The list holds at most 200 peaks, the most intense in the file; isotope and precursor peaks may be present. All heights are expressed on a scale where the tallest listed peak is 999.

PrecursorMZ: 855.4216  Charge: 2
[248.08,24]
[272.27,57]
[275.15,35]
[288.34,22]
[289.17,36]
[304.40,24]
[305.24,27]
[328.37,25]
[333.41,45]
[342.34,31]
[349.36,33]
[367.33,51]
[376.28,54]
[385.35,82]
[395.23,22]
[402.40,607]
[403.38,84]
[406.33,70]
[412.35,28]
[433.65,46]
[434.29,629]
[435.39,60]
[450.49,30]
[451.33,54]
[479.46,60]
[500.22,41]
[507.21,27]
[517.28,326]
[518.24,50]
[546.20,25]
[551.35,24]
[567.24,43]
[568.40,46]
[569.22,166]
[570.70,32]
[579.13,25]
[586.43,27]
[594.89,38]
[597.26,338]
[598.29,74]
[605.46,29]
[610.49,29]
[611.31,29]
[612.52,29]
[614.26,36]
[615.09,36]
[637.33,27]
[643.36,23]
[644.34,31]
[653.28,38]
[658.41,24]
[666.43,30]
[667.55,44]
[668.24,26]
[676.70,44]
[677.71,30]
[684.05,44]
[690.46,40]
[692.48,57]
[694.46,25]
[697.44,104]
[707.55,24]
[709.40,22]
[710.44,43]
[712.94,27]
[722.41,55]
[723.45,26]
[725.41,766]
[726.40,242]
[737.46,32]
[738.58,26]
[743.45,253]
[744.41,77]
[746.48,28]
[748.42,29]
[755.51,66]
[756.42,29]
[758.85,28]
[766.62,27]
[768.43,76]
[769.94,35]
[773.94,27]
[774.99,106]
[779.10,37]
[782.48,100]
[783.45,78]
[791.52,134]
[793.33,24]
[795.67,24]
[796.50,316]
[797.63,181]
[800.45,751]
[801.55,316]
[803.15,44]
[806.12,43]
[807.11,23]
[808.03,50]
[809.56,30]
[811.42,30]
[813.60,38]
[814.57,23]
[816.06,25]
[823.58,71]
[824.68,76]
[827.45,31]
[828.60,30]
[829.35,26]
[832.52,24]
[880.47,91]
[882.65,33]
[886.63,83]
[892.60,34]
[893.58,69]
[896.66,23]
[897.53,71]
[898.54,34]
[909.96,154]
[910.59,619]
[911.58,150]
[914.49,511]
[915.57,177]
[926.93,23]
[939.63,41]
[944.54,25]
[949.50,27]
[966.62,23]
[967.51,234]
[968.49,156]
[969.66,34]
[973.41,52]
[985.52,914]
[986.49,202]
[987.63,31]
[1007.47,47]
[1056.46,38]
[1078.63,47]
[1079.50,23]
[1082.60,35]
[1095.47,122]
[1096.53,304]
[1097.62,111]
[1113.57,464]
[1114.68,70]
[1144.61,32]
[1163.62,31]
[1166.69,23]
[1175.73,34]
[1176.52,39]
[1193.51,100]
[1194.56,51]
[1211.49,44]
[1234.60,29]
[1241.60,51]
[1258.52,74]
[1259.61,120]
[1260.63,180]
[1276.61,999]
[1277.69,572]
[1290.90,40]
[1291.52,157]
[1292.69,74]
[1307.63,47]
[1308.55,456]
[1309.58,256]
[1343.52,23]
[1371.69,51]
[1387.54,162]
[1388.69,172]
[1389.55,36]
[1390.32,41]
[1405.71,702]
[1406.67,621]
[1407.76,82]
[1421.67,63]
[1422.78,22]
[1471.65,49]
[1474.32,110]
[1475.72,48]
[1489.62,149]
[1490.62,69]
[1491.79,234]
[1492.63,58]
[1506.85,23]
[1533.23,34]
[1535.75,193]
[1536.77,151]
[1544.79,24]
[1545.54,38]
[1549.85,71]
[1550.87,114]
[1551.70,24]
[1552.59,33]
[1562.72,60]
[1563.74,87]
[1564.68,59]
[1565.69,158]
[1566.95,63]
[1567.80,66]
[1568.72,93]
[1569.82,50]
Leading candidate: (itraq8)-EYQANGPEDLNR - 99%
Modified residues: an iTRAQ 8-plex tag on the N-terminus; Chemical formula: C65[13C]7H112N21[15N]O26; Monoisotopic mass: 1708.8323 Da; Mass error: -2.2 ppm; Intensity explained: 59%; Backbone bonds with an ion: 10 of 11; Observed mass: 1708.829 Da; Order taken from the database: P7-E8
Ions assigned: y11 at 1276.61 | y9 at 985.52 | b3 at 725.41 | y7 at 800.45 | b1 at 434.29 | b5 at 910.59 | y3 at 402.40 | y11 M+1 at 1277.69 | y8 at 914.49 | y10 at 1113.57 | b9 at 1308.55 | b2 at 597.26 | y4 at 517.28 | b4 at 796.50 | y7 M+1 at 801.55 | y10-NH3 at 1096.53 | b9 M+1 at 1309.58 | y6 at 743.45 | b6 at 967.51 | y9 M+1 at 986.49 | b11 at 1535.75 | b4 M+1 at 797.63 | y8 M+1 at 915.57 | a2 at 569.22 | b9-NH3 at 1291.52 | b11 M+1 at 1536.77 | b5 M+1 at 911.58 | y10-H2O at 1095.47 | y11-NH3 at 1259.61 | y10-NH3 M+1 at 1097.62 | a3 at 697.44 | y7-H2O at 782.48 | b8 at 1193.51 | y3 M+1 at 403.38 | y3-NH3 at 385.35 | y6 M+1 at 744.41 | a4 at 768.43 | b2 M+1 at 598.29 | b9-NH3 M+1 at 1292.69 | y10 M+1 at 1114.68 | a1 at 406.33 | b10 at 1421.67 | b1 M+1 at 435.39 | b8 M+1 at 1194.56 | y4 M+1 at 518.24 | y2 at 289.17 | b6-H2O at 949.50 | b10 M+1 at 1422.78

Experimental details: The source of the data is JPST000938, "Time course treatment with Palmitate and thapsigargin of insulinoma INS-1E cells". The sample analysed here came from Rattus rattus. Experimental condition: material: INS-1E insulinoma cells; strain: INS-1E. Digestion of the proteins employed trypsin. These are CID spectra acquired on LTQ Orbitrap Velos. Fragment tolerance: 0.5 m/z.